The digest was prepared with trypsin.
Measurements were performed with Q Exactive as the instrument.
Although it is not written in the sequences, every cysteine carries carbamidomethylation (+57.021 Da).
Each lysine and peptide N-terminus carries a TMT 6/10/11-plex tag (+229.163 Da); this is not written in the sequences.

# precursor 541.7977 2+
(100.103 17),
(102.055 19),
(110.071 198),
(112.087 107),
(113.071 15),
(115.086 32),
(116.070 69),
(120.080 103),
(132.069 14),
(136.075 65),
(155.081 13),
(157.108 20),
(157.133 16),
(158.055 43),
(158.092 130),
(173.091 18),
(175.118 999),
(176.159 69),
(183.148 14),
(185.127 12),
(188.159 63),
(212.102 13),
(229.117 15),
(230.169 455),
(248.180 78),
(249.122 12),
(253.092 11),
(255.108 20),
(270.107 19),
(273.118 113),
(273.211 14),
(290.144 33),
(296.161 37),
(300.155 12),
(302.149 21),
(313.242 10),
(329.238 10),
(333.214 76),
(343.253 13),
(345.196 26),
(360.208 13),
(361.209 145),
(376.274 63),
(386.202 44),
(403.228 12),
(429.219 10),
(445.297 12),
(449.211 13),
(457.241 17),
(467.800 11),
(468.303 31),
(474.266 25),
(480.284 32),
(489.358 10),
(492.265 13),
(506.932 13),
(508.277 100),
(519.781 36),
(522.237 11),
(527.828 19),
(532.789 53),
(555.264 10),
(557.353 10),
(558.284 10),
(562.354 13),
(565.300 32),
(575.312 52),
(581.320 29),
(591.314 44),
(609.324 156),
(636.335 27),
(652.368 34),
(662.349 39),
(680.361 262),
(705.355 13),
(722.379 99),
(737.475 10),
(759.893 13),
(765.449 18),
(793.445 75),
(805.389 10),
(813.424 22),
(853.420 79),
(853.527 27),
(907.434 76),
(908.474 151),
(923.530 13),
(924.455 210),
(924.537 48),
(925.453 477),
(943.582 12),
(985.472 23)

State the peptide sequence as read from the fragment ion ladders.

For the precursor at m/z 541.7977 in charge state 2+, the neutral mass is 1081.581 Da.

From the C-terminus, the y series, with water plus one proton (19.018) as its origin:
y1 175.118: +156.100 = R
y2 290.144: +115.026 = D
y3 403.228: +113.084 = L/I
y4 474.266: +71.038 = A
y5 575.312: +101.046 = T
y6 722.379: +147.067 = F
Difference between MH+ and the last y ion: 360.21 = M with the terminal +229.16

b-ion ladder, read starting at the N-terminus, from a single proton (1.007):
b1 361.209: +360.202 = M with the terminal +229.16
b2 508.277: +147.068 = F
b3 609.324: +101.047 = T
b4 680.361: +71.037 = A
b5 793.445: +113.084 = L/I
b6 908.474: +115.029 = D
From the last b ion up to MH+ less water: 156.10 = R

Sequence matched: MFTALDR (theoretical mass 1081.579 Da). These steps cannot tell L from I.

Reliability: 0.99
Matched peaks: y_1 at 175.118; y_2 at 290.144; y_3 at 403.228; y_4 at 474.266; y_5 at 575.312; y_6 at 722.379; b_1 at 361.209; b_2 at 508.277; b_3 at 609.324; b_4 at 680.361; b_5 at 793.445; b_6 at 908.474; y_1-H2O at 157.108; y_1-NH3 at 158.092; y_2-NH3 at 273.118; y_3-NH3 at 386.202; y_4-NH3 at 457.241; y_5-NH3 at 558.284; y_6-NH3 at 705.355; b_3-H2O at 591.314; b_4-H2O at 662.349; a_1 at 333.214; a_2 at 480.284; a_4 at 652.368; a_5 at 765.449; prec-H2O++ at 532.789; TA-H2O internal at 155.081; AL-CO internal at 157.133; TA internal at 173.091; AL internal at 185.127; LD internal at 229.117; FT internal at 249.122; ALD internal at 300.155; imm(R-NH3) at 112.087; imm(F) at 120.080; whole tag at 230.169